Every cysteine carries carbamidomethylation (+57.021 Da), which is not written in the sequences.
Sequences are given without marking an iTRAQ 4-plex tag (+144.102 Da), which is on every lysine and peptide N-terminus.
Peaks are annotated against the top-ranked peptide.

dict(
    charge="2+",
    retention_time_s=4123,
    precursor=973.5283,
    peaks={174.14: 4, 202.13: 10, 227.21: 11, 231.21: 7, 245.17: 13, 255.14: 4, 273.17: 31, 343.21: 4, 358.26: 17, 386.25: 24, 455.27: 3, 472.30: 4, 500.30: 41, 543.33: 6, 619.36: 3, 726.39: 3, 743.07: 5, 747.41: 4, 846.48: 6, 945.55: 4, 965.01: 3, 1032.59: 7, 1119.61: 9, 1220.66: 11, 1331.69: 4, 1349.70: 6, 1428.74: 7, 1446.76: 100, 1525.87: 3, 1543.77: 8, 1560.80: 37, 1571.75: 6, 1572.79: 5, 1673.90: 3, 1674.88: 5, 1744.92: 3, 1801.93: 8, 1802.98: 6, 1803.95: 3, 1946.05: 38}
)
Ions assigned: a1 at 174.14; b1 at 202.13; a2 at 245.17; y2-17 at 255.14; b2 at 273.17; y3 at 343.21; a3 at 358.26; b3 at 386.25; a4 at 472.30; b4 at 500.30; y5 at 619.36; b6 at 726.39; y6 at 747.41; y7 at 846.48; y8 at 945.55; prec-17^2+ at 965.01; y9 at 1032.59; y10 at 1119.61; y11 at 1220.66; y12-18 at 1331.69; y12 at 1349.70; y13-18 at 1428.74; y13 at 1446.76; y14-17 at 1543.77; y14 at 1560.80; y15 at 1673.90; b15 at 1674.88; y16 at 1744.92; prec at 1946.05
Candidate: GAINPETSSVVQYIAPR
Probability: 99%
Formula: C83[13C]3H140N23[15N]O27; Monoisotopic mass: 1945.0391 Da; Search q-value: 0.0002; Precursor neutral mass: 1945.042 Da; Residues the ladder does not order: Y13-I14, P16-R17

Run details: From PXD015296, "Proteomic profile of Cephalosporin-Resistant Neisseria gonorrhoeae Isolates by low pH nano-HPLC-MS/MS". Species sampled: Neisseria gonorrhoeae. Cells grown 20 h on GC agar, lysed in urea/SDS with sonication, reduced, alkylated, acetone-precipitated, trypsin-digested, iTRAQ 4plex labelled and pooled; high-pH RP fractionation into 12 fractions; nano-LC C18 on Q Exactive. Sample conditions: material: cells; medium: GC agar; time: 20 h growth; extract: whole-cell lysate, tryptic peptides; itraq channels: reference strain ATCC 49226 (114) and three cephalosporin-resistant clinical isolates (115, 116, 117). The sample was digested using trypsin. Spectrometer: Q Exactive.